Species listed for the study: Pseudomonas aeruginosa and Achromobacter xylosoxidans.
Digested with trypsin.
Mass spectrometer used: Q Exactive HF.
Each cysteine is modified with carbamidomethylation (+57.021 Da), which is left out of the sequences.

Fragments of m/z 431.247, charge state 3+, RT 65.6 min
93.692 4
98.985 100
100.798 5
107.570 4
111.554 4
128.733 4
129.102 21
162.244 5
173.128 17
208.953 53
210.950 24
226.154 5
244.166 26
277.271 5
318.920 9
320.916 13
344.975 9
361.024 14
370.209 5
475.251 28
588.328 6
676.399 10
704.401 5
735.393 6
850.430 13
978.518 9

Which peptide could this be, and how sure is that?
LSIKDFLSGSPK (almost certain, 99%)

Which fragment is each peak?
244.166 [y2], 475.251 [y5], 588.328 [y6], 735.393 [y7], 850.430 [y8], 978.518 [y9], 704.401 [b6], 129.102 [y1-18], 226.154 [y2-18], 370.209 [y4-18], 173.128 [a2], 676.399 [a6]

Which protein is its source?
PcrV (pcrV, O30527, Pseudomonas aeruginosa), residues 205 to 216; the same sequence is also encoded elsewhere (other genes: 6).